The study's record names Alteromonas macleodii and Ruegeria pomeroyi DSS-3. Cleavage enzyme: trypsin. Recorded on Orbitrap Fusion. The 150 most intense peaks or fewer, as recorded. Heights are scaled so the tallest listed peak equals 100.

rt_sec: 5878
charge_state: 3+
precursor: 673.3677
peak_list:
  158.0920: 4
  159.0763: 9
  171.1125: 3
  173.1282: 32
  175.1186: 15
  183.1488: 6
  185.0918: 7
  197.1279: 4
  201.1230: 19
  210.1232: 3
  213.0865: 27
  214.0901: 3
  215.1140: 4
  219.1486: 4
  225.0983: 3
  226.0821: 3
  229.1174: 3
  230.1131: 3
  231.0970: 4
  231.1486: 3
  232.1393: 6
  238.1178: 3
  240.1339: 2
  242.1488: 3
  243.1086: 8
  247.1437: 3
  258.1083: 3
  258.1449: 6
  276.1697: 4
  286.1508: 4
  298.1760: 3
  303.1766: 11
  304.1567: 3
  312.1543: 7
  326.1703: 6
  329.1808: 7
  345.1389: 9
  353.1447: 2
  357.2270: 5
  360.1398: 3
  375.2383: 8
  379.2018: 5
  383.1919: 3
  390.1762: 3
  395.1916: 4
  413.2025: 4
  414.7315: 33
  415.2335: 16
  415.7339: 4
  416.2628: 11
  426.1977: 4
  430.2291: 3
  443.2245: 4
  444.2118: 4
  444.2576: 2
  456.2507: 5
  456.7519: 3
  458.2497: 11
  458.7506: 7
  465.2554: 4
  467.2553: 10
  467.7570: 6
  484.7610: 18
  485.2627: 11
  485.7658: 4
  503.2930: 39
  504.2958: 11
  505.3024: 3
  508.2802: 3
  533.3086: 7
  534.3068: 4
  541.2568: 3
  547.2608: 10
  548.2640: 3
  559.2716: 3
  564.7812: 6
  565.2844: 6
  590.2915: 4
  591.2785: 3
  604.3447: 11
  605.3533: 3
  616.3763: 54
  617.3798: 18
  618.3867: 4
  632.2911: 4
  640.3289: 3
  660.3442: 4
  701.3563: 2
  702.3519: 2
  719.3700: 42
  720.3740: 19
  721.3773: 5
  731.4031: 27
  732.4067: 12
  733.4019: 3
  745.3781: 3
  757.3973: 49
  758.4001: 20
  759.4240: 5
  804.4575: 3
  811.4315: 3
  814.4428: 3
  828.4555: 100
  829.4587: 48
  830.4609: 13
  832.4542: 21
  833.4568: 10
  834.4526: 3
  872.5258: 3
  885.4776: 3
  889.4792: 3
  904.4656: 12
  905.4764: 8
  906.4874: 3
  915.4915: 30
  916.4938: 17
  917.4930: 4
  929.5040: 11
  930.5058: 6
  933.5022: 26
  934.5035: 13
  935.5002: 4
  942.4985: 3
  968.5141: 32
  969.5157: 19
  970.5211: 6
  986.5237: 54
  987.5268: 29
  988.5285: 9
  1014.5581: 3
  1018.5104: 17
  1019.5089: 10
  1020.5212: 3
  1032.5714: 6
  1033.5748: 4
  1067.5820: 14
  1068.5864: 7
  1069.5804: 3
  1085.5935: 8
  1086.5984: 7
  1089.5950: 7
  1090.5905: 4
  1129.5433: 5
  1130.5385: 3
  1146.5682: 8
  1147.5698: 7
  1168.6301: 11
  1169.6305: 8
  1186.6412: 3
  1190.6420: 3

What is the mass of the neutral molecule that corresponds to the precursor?
The m/z less the proton mass (1.00728), all multiplied by 3, is 2017.081 Da.

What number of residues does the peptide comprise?
Residue count: 20.

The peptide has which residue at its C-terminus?
The residue is arginine (R).

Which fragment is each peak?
[(175.1186, "y1"), (232.1393, "y2"), (303.1766, "y3"), (416.2628, "y4"), (503.2930, "y5"), (616.3763, "y6"), (731.4031, "y7"), (828.4555, "y8"), (414.7315, "y8 2+"), (929.5040, "y9"), (465.2554, "y9 2+"), (986.5237, "y10"), (1085.5935, "y11"), (1186.6412, "y12"), (276.1697, "b2"), (375.2383, "b3"), (533.3086, "b5"), (604.3447, "b6"), (719.3700, "b7"), (832.4542, "b8"), (933.5022, "b9"), (467.2553, "b9 2+"), (1032.5714, "b10"), (1089.5950, "b11"), (1190.6420, "b12"), (158.0920, "y1-NH3"), (215.1140, "y2-NH3"), (286.1508, "y3-NH3"), (811.4315, "y8-NH3"), (456.2507, "y9-H2O 2+"), (968.5141, "y10-H2O"), (484.7610, "y10-H2O 2+"), (1067.5820, "y11-H2O"), (1168.6301, "y12-H2O"), (357.2270, "b3-H2O"), (444.2576, "b4-H2O"), (701.3563, "b7-H2O"), (814.4428, "b8-H2O"), (915.4915, "b9-H2O"), (458.2497, "b9-H2O 2+"), (1014.5581, "b10-H2O"), (508.2802, "b10-NH3 2+"), (804.4575, "a8"), (159.0763, "internal-SA"), (173.1282, "internal-TV-CO"), (185.0918, "internal-PD-CO"), (201.1230, "internal-TV"), (213.0865, "internal-PD"), (219.1486, "internal-FV-CO"), (229.1174, "internal-DI"), (230.1131, "internal-SAA"), (240.1339, "internal-VSA-H2O"), (242.1488, "internal-LAG"), (247.1437, "internal-FV"), (258.1083, "internal-AAD"), (258.1449, "internal-VSA"), (326.1703, "internal-PDI"), (329.1808, "internal-VSAA"), (345.1389, "internal-SAAD"), (413.2025, "internal-PDIS"), (214.0901, "internal-PD isotope"), (415.2335, "y8 2+ isotope"), (415.7339, "y8 2+ 2nd isotope"), (456.7519, "y9-H2O 2+ isotope"), (458.7506, "b9-H2O 2+ isotope"), (467.7570, "b9 2+ isotope"), (485.2627, "y10-H2O 2+ isotope"), (485.7658, "y10-H2O 2+ 2nd isotope"), (504.2958, "y5 isotope"), (505.3024, "y5 2nd isotope"), (534.3068, "b5 isotope"), (605.3533, "b6 isotope"), (617.3798, "y6 isotope"), (618.3867, "y6 2nd isotope"), (720.3740, "b7 isotope"), (721.3773, "b7 2nd isotope"), (732.4067, "y7 isotope"), (829.4587, "y8 isotope"), (830.4609, "y8 2nd isotope"), (833.4568, "b8 isotope"), (834.4526, "b8 2nd isotope"), (916.4938, "b9-H2O isotope"), (917.4930, "b9-H2O 2nd isotope"), (930.5058, "y9 isotope"), (934.5035, "b9 isotope"), (935.5002, "b9 2nd isotope"), (969.5157, "y10-H2O isotope"), (970.5211, "y10-H2O 2nd isotope"), (987.5268, "y10 isotope"), (988.5285, "y10 2nd isotope"), (1033.5748, "b10 isotope"), (1068.5864, "y11-H2O isotope"), (1069.5804, "y11-H2O 2nd isotope"), (1086.5984, "y11 isotope"), (1090.5905, "b11 isotope"), (1169.6305, "y12-H2O isotope")]

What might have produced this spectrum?
KFVSAADITVGTPDISLAGR - confident

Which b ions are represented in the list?
b2, b3, b5, b6, b7, b8, b9, b10, b11 and b12.

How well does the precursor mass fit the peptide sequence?
Theoretical m/z = 673.3687, thus error = -1.6 ppm.

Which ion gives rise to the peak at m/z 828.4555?
The signal at m/z 828.4555 is annotated y8: the last 8 residues (PDISLAGR), charge 1+.

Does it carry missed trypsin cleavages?
Missed cleavages: 1; C-terminal to K1.